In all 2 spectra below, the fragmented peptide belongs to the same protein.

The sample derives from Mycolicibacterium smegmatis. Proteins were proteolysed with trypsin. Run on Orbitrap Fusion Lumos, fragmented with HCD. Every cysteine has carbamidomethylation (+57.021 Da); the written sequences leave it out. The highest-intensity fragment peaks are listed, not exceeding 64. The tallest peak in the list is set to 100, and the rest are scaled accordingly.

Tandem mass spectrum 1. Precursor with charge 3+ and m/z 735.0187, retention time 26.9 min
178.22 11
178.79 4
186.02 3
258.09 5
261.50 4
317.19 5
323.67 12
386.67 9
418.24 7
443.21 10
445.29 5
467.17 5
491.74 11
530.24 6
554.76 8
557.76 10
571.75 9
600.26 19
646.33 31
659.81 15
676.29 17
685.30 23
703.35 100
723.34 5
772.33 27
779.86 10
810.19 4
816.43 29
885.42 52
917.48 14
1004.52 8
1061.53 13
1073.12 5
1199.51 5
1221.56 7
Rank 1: YEHRADLPCGSTIGPMTAAR [99%]
Peak assignments: 258.09 int(PC) | 317.19 y3+ | 323.67 y6++ | 386.67 b6++ | 418.24 y4+ | 443.21 b7++ | 491.74 b8++ | 571.75 b9++ | 600.26 b10++ | 646.33 y6+ | 659.81 y13++ | 685.30 b12-H2O++ | 703.35 y7+ | 772.33 b6+ | 816.43 y8+ | 885.42 b7+ | 917.48 y9+ | 1004.52 y10+ | 1061.53 y11+ | 1199.51 b10+ | 1221.56 y12+

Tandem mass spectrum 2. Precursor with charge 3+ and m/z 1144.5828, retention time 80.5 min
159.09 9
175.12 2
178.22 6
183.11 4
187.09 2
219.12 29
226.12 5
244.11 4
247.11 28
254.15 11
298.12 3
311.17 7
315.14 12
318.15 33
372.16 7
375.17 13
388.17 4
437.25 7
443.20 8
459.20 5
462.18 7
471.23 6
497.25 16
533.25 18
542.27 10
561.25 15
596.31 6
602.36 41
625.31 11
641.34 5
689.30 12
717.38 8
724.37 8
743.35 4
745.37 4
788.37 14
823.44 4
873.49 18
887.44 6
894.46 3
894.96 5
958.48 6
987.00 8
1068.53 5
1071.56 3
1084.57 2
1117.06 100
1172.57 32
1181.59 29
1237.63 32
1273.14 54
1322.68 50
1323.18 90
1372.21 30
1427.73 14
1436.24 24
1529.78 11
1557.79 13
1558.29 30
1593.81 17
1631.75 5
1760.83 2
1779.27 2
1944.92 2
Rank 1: M[+15.9949]VAGWQVVALQPYGGAWLNSWLDRDLGISGR [99%]
Peak assignments: 159.09 immonium W | 175.12 y1+ | 183.11 b2-CH4SO+ | 219.12 a2+ | 226.12 int(QP) | 244.11 int(GW) | 247.11 b2+ | 254.15 b3-CH4SO+ | 311.17 b4-CH4SO+ | 315.14 int(WQ) | 318.15 b3+ | 372.16 int(GWQ) | 375.17 b4+ | 437.25 y8++ | 443.20 int(AGWQ) | 471.23 int(GWQV) | 497.25 b5-CH4SO+ | 533.25 a5+ | 561.25 b5+ | 602.36 y6+ | 625.31 b6-CH4SO+ | 689.30 b6+ | 717.38 y7+ | 724.37 b7-CH4SO+ | 788.37 b7+ | 823.44 b8-CH4SO+ | 873.49 y8+ | 887.44 b8+ | 894.46 y15++ | 894.96 y15++ M+1 | 958.48 b9+ | 987.00 y18++ | 1068.53 y19++ | 1071.56 b10+ | 1084.57 y10-NH3+ | 1117.06 y20++ | 1172.57 y21-NH3++ | 1237.63 y22++ | 1273.14 y23++ | 1322.68 y24++ | 1323.18 y24++ M+1 | 1372.21 y25++ | 1427.73 y26-NH3++ | 1436.24 y26++ | 1557.79 y28++ | 1558.29 y28++ M+1

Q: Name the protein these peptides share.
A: Probable M18 family aminopeptidase 2 (apeB, I7FLC6).

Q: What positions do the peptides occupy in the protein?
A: MVAGWQVVALQPYGGAWLNSWLDRDLGISGR (91-121), YEHRADLPCGSTIGPMTAAR (361-380).

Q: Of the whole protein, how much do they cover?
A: In residues: 51 of 421, or 12%.